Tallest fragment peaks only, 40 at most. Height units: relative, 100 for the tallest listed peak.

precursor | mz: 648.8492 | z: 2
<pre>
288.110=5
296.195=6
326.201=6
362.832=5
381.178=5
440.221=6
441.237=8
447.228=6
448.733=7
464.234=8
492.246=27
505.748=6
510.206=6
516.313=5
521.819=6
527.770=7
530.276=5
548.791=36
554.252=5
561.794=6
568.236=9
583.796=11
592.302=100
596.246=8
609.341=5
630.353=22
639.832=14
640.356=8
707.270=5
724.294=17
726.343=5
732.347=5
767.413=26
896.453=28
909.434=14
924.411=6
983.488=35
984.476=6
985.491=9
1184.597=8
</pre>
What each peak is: y10^2 592.302, y9^2 548.791, y8 983.488, y7 896.453, y8^2 492.246, y6 767.413, y5 630.353, p-H2O^2 639.832, b8 909.434, y10-NH3^2 583.796, y7^2 448.733, y7-NH3^2 440.221, b3-H2O 296.195, y4 516.313, b5 530.276
Putative peptide: ISLSEHNQQLK
P(correct): 0.99
Alternative assignments: nothing close
Calculated monoisotopic mass: 1295.6834 Da; Mass error: +0.4 ppm; Matched intensity: 67%; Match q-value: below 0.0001; Observed mass: 1295.684 Da

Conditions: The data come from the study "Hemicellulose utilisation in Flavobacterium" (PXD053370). Sample: Flavobacterium sp. F52. Whole-cell proteomics of Flavobacterium strains grown on xyloglucan versus glucose as sole carbon source to identify the machinery for xyloglucan utilisation. Triplicate cultures were compared by label-free quantification, revealing an induced polysaccharide utilisation locus (XyGUL). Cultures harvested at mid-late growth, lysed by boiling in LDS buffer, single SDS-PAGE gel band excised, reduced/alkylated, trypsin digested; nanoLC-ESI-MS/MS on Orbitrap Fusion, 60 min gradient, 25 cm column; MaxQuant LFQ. Conditions of this sample: strain: DSM2064 (UW101); material: whole cells; medium: minimal A medium with glucose. The peptides come from proteins digested with trypsin. The mass spectrometer was Orbitrap Fusion.